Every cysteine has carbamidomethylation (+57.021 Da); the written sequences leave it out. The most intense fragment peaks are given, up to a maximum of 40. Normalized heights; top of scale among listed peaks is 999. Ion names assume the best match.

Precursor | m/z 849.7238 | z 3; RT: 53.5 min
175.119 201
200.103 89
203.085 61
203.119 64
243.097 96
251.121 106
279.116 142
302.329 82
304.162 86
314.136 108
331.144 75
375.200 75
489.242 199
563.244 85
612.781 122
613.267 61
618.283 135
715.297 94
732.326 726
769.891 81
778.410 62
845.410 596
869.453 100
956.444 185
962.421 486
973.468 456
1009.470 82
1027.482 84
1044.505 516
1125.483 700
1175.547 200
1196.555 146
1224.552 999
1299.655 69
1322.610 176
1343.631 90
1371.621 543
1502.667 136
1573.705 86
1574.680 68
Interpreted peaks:
- 175.12: y1
- 304.16: y2
- 375.20: y3
- 489.24: y4
- 618.28: y5
- 732.33: y6
- 845.41: y7
- 973.47: y8
- 1044.51: y9
- 1175.55: y10
- 1322.61: y11
- 563.24: b5
- 1574.68: b13
- 715.30: y6-NH3
- 956.44: y8-NH3
- 1027.48: y9-NH3
- 200.10: int AQ
- 203.09: int MA
- 251.12: int FM-CO
- 279.12: int FM
- 331.14: int MAQ
Possible peptides: {"[Carbamyl]-AEAFTREDYVFMAQLNENAER": 0.85}
Precursor mass error: -0.0 ppm | From protein: 14-3-3 protein (QR46_1908, A0A132NVK0) | Protein positions: 2-22 | Species: Giardia duodenalis | Order not fixed by the main ion series: A1-T5, R6-V10

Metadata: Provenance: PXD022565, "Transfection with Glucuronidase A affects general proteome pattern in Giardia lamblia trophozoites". Sample source (organism): Giardia duodenalis assemblage B. Experimental condition: strain: WBC6; material: trophozoites; genotype: wild type (untransfected); medium: modified TYI-S-33. For digestion, trypsin was used. The peptide ions were fragmented by HCD; the mass spectrometer was Q Exactive HF.